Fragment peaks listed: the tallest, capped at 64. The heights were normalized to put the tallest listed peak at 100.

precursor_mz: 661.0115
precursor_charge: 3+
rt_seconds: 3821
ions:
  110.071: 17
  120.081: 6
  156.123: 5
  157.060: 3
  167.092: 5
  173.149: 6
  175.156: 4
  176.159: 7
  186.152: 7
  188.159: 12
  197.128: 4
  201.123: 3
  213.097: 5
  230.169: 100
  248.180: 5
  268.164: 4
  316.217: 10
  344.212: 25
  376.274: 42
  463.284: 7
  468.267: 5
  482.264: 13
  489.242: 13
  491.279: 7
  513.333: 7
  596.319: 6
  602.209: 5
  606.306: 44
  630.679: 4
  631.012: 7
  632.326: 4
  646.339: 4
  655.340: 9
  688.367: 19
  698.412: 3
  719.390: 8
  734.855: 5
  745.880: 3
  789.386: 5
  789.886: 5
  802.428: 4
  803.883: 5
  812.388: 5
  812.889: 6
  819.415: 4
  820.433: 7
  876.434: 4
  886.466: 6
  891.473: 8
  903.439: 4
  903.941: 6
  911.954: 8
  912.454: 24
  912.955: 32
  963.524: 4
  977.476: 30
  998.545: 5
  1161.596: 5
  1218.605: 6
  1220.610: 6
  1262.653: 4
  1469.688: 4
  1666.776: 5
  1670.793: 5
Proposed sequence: unassigned
Neutral mass: 1980.013 Da

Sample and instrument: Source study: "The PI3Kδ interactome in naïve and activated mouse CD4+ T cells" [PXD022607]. Sample: Mus musculus. Conditions of this sample: material: CD4+ T cell blasts; extract: streptavidin affinity purification; mixed: p110δ-AviTag vs control pull-down, unstimulated vs TCR-stimulated. Proteins were subjected to digestion with trypsin. Instrument = Q Exactive Plus; fragmentation = HCD.